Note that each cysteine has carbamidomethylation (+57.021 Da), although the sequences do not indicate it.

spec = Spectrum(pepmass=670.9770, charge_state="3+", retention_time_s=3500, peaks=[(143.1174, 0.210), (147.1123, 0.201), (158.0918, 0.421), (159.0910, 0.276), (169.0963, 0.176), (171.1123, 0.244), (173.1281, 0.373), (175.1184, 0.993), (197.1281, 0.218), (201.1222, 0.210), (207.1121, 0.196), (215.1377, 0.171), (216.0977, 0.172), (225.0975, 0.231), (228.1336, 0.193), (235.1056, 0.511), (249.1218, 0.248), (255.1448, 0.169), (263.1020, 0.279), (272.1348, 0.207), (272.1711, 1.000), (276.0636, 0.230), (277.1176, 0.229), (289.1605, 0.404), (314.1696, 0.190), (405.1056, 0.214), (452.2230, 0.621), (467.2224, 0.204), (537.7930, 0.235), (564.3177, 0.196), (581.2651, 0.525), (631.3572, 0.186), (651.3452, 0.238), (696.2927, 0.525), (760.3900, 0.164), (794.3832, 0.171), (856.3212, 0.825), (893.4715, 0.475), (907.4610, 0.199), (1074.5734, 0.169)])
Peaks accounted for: y1-NH3 = 158.0918, int SL-CO = 173.1281, y1 = 175.1184, int SL = 201.1222, int HS = 225.0975, y3-NH3 = 272.1348, int CD = 276.0636, y3 = 289.1605, b3 = 314.1696, int CDE = 405.1056, y4 = 452.2230, int HSLE = 467.2224, b5 = 564.3177, y5 = 581.2651, b6 = 651.3452, y6 = 696.2927, y7 = 856.3212, b8 = 893.4715
Suggested sequence: VDVIHSLEYVCDEYGGR
Certainty: confident, 99%
Molecular formula: C87H131N23O30S
Calculated mass: 2009.9153 Da
Mass error: -3.0 ppm
Intensity explained: 56%
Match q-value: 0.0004
Measured neutral mass: 2009.909 Da
Order not shown by the fragments: V1-V3, I4-H5, L7-E8, Y9-V10

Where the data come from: Protein digestion was performed with trypsin. Fragmentation technique: HCD.